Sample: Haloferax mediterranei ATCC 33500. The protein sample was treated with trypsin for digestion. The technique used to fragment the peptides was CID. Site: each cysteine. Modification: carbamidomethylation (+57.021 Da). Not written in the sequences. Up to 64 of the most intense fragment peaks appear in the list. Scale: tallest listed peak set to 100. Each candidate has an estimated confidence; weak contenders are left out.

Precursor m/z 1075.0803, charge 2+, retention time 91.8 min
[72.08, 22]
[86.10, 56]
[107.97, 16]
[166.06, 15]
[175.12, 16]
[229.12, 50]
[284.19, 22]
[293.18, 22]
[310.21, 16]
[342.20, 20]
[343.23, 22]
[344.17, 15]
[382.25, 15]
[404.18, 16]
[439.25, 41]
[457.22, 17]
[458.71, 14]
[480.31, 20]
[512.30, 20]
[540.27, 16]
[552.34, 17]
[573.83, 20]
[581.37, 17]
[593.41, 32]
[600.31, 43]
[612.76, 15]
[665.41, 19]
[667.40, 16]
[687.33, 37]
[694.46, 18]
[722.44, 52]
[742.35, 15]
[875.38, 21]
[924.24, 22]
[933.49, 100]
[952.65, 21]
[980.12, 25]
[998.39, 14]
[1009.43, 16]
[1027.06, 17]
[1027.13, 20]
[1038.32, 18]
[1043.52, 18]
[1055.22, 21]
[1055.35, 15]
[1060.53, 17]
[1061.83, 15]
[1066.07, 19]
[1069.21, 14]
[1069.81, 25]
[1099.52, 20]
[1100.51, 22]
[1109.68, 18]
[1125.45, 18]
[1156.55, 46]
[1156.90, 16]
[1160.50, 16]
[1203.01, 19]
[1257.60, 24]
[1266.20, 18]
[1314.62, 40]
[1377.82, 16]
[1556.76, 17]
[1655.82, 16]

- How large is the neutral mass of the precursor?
  Using (m/z − 1.00728) × 2, the mass is 2148.146 Da.

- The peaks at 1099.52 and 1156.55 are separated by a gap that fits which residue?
  Spacing 57.03 -> glycine (G), residue mass 57.02.

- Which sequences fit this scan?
  LGIPLVEIGTGPDISSPEQAR, secure, 99%

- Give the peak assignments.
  {"y1": 175.12, "y5": 600.31, "y10": 1099.52, "y11": 1156.55, "y12": 1257.60, "y13": 1314.62, "y15": 1556.76, "y16": 1655.82, "y18²⁺": 933.49, "b3": 284.19, "b6": 593.41, "b7": 722.44, "precursor-H2O²⁺": 1066.07, "int PLV": 310.21, "int LVE": 342.20, "int PLVE": 439.25, "int PLVEI": 552.34, "imm. V": 72.08, "imm. L/I": 86.10, "y10 M+1": 1100.51}

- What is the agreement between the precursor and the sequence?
  A theoretical m/z of 1075.0786 puts the error at +1.6 ppm.

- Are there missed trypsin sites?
  The peptide contains none.

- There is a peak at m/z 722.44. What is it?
  m/z 722.44 is assigned as b7, that is, the first 7 residues (LGIPLVE), charge 1+.

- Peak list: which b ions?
  b3, b6 and b7.